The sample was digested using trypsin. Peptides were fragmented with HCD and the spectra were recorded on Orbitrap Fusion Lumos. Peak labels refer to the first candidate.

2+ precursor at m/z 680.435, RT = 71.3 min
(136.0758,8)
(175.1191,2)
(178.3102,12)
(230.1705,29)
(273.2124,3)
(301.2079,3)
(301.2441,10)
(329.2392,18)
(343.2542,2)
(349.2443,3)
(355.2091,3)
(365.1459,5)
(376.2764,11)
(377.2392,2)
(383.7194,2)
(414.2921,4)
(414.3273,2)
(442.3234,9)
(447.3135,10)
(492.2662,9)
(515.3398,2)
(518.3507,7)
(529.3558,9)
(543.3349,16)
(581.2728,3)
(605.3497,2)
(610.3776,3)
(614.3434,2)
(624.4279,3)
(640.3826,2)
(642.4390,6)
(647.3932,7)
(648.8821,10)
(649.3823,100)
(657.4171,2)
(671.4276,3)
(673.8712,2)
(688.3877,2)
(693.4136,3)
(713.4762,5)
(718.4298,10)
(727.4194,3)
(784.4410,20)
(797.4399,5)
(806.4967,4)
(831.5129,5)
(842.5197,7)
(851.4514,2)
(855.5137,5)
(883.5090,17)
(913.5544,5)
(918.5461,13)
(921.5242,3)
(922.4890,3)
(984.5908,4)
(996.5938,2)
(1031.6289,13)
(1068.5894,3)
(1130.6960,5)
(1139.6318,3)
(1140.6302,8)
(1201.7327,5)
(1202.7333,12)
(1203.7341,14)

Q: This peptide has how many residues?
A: A total of 9 residues.

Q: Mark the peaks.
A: {"y1": 376.2764, "y2": 447.3135, "y3": 518.3507, "y4": 647.3932, "y5": 718.4298, "y6": 831.5129, "y7": 918.5461, "y8": 1031.6289, "b1": 329.2392, "b2": 442.3234, "b3": 529.3558, "b4": 642.4390, "b5": 713.4762, "b6": 842.5197, "b7": 913.5544, "b8": 984.5908, "b4-H2O": 624.4279, "a1": 301.2441, "a2": 414.3273, "precursor-H2O++": 671.4276, "intact tag": 230.1705}

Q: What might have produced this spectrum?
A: [TMT6plex]-VISLAEAAK[TMT6plex]
Confidence: high, 99%

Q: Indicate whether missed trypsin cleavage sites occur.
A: There are none.